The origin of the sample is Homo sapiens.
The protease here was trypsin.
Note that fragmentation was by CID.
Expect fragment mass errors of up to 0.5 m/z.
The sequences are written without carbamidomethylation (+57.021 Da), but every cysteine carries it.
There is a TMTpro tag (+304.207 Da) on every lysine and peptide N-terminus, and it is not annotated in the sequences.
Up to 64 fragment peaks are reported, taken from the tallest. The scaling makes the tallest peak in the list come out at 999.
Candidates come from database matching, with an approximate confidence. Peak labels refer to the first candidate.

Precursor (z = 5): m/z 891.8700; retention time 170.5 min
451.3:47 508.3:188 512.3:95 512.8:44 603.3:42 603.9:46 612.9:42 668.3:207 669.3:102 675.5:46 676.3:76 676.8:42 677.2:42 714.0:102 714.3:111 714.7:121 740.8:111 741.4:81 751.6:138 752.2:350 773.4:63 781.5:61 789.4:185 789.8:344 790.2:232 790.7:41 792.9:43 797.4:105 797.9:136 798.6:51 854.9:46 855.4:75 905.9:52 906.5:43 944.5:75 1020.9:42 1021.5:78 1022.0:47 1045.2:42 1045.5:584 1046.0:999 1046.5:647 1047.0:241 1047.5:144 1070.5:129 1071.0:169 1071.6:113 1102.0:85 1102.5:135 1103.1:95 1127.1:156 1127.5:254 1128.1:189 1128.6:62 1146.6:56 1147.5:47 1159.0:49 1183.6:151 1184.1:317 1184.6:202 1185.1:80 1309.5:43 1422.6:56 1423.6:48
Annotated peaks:
451.3: y1 +K
508.3: y2 +G
668.3: y3 +C
781.5: y4 +L
944.5: y5 +Y
1046.0: y15++
1102.0: y16++ +L
512.3: b6++
740.8: b10++
797.9: b11++ +L
1071.0: b17++
1127.5: b18++ +L
1184.1: b19++ +L
669.3: y3 iso1
Sequence: HLEEPLSLQELDTSSGVLLPFFDPDTNIVYLCGK
Reliability: 90%
Lower-ranked matches: none found
Mods: only the fixed ones | Theoretical neutral mass: 4454.3217 Da | Precursor mass error: -1.8 ppm | Matched intensity: 32% | Backbone bonds with an ion: 11 of 33 | Source protein: Coronin-1A (CORO1A, P31146) | Location: 254-287 | Taxon: Homo sapiens